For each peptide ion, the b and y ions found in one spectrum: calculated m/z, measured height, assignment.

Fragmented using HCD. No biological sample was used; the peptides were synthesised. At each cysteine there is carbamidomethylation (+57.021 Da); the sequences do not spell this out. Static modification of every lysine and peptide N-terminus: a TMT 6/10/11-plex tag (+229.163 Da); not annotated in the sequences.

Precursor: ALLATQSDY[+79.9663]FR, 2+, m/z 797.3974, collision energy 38
175.119	51	y1
301.207	100	b1
322.187	9	y2
414.291	89	b2
527.375	55	b3
565.217	50	y3
598.413	39	b4
680.244	5	y4
699.460	15	b5
767.276	10	y5
827.519	9	b6
914.551	3	b7
996.382	8	y7
1029.578	13	b8
1067.419	12	y8
1180.503	9	y9
1272.607	1	b9
1293.588	7	y10
1419.676	6	b10

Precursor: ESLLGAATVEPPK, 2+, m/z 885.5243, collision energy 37
359.213	19	b1
376.276	69	y1
446.245	20	b2
473.328	30	y2
559.329	34	b3
570.381	100	y3
672.413	43	b4
699.424	12	y4
729.434	22	b5
798.492	16	y5
800.472	21	b6
871.509	18	b7
972.556	19	b8
1071.625	73	b9
1098.636	8	y9
1200.667	34	b10

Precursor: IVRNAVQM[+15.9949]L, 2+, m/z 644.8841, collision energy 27
279.137	34	y2
343.254	23	b1
356.737	5	b4^2+
392.256	6	b5^2+
407.196	16	y3
441.790	7	b6^2+
505.819	57	b7^2+
579.337	100	b8^2+
882.572	22	b6
946.514	10	y8
1010.631	16	b7

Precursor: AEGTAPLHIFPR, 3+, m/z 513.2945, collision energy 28
175.119	6	y1
272.172	8	y2
301.207	2	b1
335.195	85	y5^2+
391.737	6	y6^2+
419.240	38	y3
430.250	6	b2
440.264	50	y7^2+
475.782	4	y8^2+
487.271	4	b3
503.780	52	b8^2+
532.324	79	y4
554.817	3	y10^2+
560.322	15	b9^2+
588.319	26	b4
619.338	2	y11^2+
633.856	5	b10^2+
659.356	100	b5
669.383	56	y5
756.409	5	b6
782.467	16	y6
869.493	59	b7
879.520	21	y7

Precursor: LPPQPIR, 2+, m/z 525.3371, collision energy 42
175.119	58	y1
288.203	2	y2
305.687	9	y5^2+
343.254	85	b1
354.214	11	y6^2+
385.256	17	y3
440.307	11	b2
513.314	4	y4
610.367	21	y5
665.418	26	b4
707.420	100	y6

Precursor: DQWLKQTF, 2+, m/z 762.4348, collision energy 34
166.086	7	y1
267.134	4	y2
345.197	100	b1
395.193	2	y3
473.256	61	b2
565.342	75	b5^2+
629.371	86	b6^2+
659.335	52	b3
679.895	43	b7^2+
752.450	45	y4
772.419	47	b4
865.534	22	y5
1051.614	15	y6
1129.677	3	b5
1179.672	16	y7